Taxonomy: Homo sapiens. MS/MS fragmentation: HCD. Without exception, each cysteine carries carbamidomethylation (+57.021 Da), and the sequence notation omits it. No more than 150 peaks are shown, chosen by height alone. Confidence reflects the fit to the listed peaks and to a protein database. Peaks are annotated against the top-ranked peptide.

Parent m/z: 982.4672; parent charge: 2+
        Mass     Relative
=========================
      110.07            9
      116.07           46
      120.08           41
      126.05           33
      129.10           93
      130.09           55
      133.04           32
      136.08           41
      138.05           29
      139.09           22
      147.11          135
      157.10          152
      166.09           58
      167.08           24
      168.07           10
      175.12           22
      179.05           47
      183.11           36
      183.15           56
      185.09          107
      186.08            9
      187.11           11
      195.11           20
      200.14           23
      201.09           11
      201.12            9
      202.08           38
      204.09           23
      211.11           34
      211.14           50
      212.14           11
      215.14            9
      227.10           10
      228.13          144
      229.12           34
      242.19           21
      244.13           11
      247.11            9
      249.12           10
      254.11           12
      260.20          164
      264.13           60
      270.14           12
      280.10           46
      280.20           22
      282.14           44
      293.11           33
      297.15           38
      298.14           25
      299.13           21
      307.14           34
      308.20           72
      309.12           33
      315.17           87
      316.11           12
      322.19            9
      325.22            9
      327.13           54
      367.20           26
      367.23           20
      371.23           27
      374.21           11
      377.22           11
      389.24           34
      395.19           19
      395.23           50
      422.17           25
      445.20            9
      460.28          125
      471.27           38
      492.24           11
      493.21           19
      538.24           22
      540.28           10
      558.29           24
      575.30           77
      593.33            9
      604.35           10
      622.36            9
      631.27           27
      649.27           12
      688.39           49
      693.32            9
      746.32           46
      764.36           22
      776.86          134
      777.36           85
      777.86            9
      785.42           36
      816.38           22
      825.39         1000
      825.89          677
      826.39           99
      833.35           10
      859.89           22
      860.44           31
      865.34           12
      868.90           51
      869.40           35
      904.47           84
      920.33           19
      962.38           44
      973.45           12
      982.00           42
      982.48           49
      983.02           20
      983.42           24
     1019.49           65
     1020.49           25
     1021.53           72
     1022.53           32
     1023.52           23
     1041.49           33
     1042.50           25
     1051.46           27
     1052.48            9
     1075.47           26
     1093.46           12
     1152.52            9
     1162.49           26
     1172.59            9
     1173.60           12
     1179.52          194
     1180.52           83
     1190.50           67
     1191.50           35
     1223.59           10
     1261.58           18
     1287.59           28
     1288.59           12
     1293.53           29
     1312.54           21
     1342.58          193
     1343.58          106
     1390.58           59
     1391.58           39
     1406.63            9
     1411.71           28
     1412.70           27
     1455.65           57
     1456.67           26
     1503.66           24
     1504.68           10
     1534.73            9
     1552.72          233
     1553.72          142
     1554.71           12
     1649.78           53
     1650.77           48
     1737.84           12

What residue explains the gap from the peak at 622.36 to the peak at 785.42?
gap=163.06; residue=tyrosine (Y); residue mass=163.06

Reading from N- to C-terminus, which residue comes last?
Lysine, K.

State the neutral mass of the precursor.
Neutral mass: 1962.920 Da; formula: (m/z − 1.00728) × 2.

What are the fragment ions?
  147.11 y1
  260.20 y2
  389.24 y3
  460.28 y4
  575.30 y5
  688.39 y6
  904.47 y8
  1019.49 y9
  1179.52 y10
  1342.58 y11
  1455.65 y12
  1552.72 y13
  776.86 y13++
  1649.78 y14
  825.39 y14++
  868.90 y15++
  228.13 b2
  315.17 b3
  622.36 b6
  785.42 b7
  129.10 y1-H2O
  130.09 y1-NH3
  242.19 y2-H2O
  371.23 y3-H2O
  1162.49 y10-NH3
  816.38 y14-H2O++
  859.89 y15-H2O++
  211.11 b2-NH3
  297.15 b3-H2O
  298.14 b3-NH3
  492.24 b5-NH3
  604.35 b6-H2O
  200.14 a2
  157.10 int. SP-CO
  167.08 int. SP-H2O
  183.15 int. PL-CO
  185.09 int. SP
  195.11 int. PP
  201.09 int. AE
  201.12 int. ID-CO
  202.08 int. NS
  211.14 int. PL
  229.12 int. ID
  264.13 int. SPP-H2O
  282.14 int. SPP
  299.13 int. NSP
  308.20 int. PPL
  316.11 int. DAE
  374.21 int. PLY
  445.20 int. DSEI
  649.27 int. PLYCD
  746.32 int. PPLYCD
  133.04 Imm-C(cam)
  136.08 Imm-Y
  777.36 y13++ isotope
  777.86 y13++ 2nd isotope
  825.89 y14++ isotope
  826.39 y14++ 2nd isotope
  869.40 y15++ isotope
  1020.49 y9 isotope
  1180.52 y10 isotope
  1343.58 y11 isotope
  1456.67 y12 isotope
  1553.72 y13 isotope
  1554.71 y13 2nd isotope
  1650.77 y14 isotope

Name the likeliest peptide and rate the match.
INSPPLYCDSEIDAELK (confidence 0.99)

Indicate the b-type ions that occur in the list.
b2, b3, b6 and b7.

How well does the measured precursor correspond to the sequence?
Since the calculated m/z is 982.4695, the error works out to -2.3 ppm.